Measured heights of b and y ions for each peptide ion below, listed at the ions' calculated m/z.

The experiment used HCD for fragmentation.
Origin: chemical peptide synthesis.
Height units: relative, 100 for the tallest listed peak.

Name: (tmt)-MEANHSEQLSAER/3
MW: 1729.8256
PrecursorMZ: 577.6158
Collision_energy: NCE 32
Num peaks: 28
175.119 22 y1
304.162 2 y2
361.211 4 b1
375.199 6 y3
406.700 51 b5^2
450.216 39 b6^2
462.231 34 y4
490.253 12 b2
514.737 28 b7^2
528.757 19 y9^2
561.290 15 b3
575.315 32 y5
578.766 34 b8^2
585.779 2 y10^2
621.297 5 y11^2
635.308 10 b9^2
675.333 100 b4
678.824 3 b10^2
685.818 1 y12^2
703.373 41 y6
714.343 2 b11^2
778.864 6 b12^2
812.392 7 b5
832.416 52 y7
899.424 1 b6
919.448 64 y8
1028.467 1 b7
1056.507 3 y9

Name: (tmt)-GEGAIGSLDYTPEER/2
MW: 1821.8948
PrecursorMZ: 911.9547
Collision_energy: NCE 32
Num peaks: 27
175.119 44 y1
287.192 10 b1
304.162 51 y2
416.234 27 b2
433.204 1 y3
473.256 12 b3
530.257 25 y4
544.293 41 b4
631.305 9 y5
657.377 37 b5
714.398 13 b6
794.368 100 y6
801.430 14 b7
909.395 8 y7
914.514 10 b8
1022.479 5 y8
1029.541 84 b9
1109.511 6 y9
1166.532 26 y10
1192.605 14 b10
1279.616 10 y11
1293.652 22 b11
1350.654 4 y12
1407.675 15 y13
1519.748 11 b13
1536.718 2 y14
1648.790 7 b14

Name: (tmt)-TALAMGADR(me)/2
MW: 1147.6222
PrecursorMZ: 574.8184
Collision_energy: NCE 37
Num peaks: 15
189.135 100 y1
304.162 4 y2
331.218 18 b1
402.255 20 b2
432.220 4 y4
515.339 22 b3
563.261 7 y5
586.376 32 b4
634.298 12 y6
717.417 10 b5
747.382 8 y7
774.438 15 b6
818.419 15 y8
845.475 8 b7
960.502 23 b8

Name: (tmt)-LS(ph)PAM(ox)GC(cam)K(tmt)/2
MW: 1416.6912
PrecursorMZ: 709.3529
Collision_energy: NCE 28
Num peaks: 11
343.254 34 b1
376.276 17 y1
510.253 73 b2
536.306 6 y2
538.229 2 y7^2
593.328 28 y3
678.343 15 b4
740.363 6 y4
825.378 7 b5
908.453 100 y6
1075.452 5 y7

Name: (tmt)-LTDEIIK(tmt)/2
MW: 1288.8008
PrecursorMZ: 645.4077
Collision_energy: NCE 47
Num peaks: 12
343.254 34 b1
376.276 68 y1
444.302 14 b2
489.360 33 y2
559.329 100 b3
602.444 11 y3
688.371 79 b4
731.486 9 y4
801.456 16 b5
846.513 3 y5
914.540 2 b6
947.561 2 y6